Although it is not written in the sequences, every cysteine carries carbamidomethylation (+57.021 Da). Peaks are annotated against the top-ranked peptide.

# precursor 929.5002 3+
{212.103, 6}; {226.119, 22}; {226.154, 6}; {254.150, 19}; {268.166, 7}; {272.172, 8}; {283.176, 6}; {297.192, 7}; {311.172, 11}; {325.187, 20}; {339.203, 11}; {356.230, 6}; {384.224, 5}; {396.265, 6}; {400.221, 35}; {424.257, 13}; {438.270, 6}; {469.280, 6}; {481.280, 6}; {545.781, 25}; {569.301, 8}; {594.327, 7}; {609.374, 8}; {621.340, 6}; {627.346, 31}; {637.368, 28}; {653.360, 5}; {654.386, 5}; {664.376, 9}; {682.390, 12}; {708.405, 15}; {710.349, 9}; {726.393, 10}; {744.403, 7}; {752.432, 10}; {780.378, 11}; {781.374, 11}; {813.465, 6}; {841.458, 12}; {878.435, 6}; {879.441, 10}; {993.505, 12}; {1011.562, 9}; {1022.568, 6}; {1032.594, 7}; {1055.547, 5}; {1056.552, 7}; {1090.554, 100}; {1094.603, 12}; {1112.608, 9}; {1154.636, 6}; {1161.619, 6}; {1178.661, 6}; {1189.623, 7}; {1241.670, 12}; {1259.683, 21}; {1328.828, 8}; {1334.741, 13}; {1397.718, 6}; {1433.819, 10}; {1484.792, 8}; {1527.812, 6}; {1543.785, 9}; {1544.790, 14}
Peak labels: int(PGG) at 212.103, int(PGA) at 226.119, int(VPG) at 254.150, int(PAV) at 268.166, int(VPGG) at 311.172, int(PGAL) at 339.203, int(PGALV) at 438.270, b6 at 469.280, y12(2+) at 545.781, y6 at 594.327, b9-H2O at 726.393, b9 at 744.403, y8 at 780.378, a10 at 813.465, b10 at 841.458, y11 at 993.505, b12 at 1011.562, y12 at 1090.554, b13-H2O at 1094.603, b13 at 1112.608, y13 at 1189.623, b14-H2O at 1241.670, b14 at 1259.683, b17 at 1484.792, y17 at 1527.812
Rank 1: GLGAGLGAFPAVTFPGALVPGGVADAAAAYK [90%]
Mods: none; Elemental formula: C130H200N32O36; Bond coverage: 12 of 30; From protein: Elastin (ELN, P15502); Order not fixed by the main ion series: G1-L6, G7-F9, A11-V12, P15-A17, G21-V23, A24-D25, A26-K31

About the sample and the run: In terms of species, the sample is from Homo sapiens. The sample: material: lung tissue; clinical group: lung adenocarcinoma tumor; method: nanoLC-MS/MS, Q Exactive Plus, data-dependent, label-free. For these spectra the fragmentation method was HCD.